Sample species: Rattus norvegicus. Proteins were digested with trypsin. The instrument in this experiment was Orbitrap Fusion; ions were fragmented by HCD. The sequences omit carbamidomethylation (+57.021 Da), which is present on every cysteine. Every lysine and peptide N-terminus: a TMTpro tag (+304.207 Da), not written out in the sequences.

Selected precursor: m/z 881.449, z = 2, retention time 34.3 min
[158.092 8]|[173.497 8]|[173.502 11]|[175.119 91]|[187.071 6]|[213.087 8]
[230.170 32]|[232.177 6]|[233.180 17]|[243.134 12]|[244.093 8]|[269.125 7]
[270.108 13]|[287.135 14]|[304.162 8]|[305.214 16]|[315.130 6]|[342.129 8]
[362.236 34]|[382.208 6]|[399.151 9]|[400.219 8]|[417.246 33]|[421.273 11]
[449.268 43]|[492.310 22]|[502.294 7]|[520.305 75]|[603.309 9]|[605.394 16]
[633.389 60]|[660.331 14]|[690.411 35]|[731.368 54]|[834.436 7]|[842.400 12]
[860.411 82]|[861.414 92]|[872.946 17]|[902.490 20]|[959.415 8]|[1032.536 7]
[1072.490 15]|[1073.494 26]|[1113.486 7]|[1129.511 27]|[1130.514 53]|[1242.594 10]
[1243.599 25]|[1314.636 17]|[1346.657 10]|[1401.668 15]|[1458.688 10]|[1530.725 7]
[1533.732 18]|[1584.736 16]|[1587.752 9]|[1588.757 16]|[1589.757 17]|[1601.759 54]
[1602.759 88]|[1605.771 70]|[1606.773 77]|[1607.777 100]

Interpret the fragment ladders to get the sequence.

The uncharged mass of the precursor at m/z 881.449 (2+) is 1760.883 Da.

Start at 19.018 (water plus a proton) and follow the y series from the C-terminus:
y1 175.119: +156.101 = R
y2 304.162: +129.043 = E
y3 417.246: +113.084 = L/I
y 603.309: +186.063 = a gap consistent with W, or A + D, or E + G
y 660.331: +57.022 = G
y 731.368: +71.037 = A
y 860.411: +129.043 = E
y 1072.490: +212.079 = a gap consistent with D + P
y 1129.511: +57.021 = G
y 1242.594: +113.083 = L/I
From the end of the y ladder to the whole peptide (MH+): 519.30 = a gap consistent with N + T, or Q + S, after taking off the terminal +304.21

b series, reading in from the N-terminus, initial value a proton (1.007):
b1 362.236: +361.229 = G with the terminal +304.21
b2 449.268: +87.032 = S
b3 520.305: +71.037 = A
b4 633.389: +113.084 = L/I
b5 690.411: +57.022 = G
b7 902.490: +212.079 = a gap consistent with D + P

Sequence with mass gaps: GSALG[212.079 Da]EAG[186.063 Da]LER. Read L as L or I.

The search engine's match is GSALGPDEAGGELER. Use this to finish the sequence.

212.079 = PD (calculated 212.080)
186.063 = GE (calculated 186.064)
Peptide mass: 1760.887 Da (calculated).

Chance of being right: 0.99
Peak identities:
m/z 158.092: y1-NH3
m/z 175.119: y1
m/z 187.071: int GE
m/z 213.087: int PD
m/z 243.134: int EL
m/z 244.093: int GGE
m/z 270.108: int GPD
m/z 287.135: y2-NH3
m/z 304.162: y2
m/z 305.214: whole tag
m/z 315.130: int EAGG
m/z 342.129: int PDE
m/z 362.236: b1
m/z 399.151: int GPDE
m/z 400.219: y3-NH3
m/z 417.246: y3
m/z 421.273: a2
m/z 449.268: b2
m/z 492.310: a3
m/z 502.294: b3-H2O
m/z 520.305: b3
m/z 603.309: y5
m/z 605.394: a4
m/z 633.389: b4
m/z 660.331: y6
m/z 690.411: b5
m/z 731.368: y7
m/z 842.400: y8-H2O
m/z 860.411: y8
m/z 902.490: b7
m/z 1072.490: y10
m/z 1129.511: y11
m/z 1242.594: y12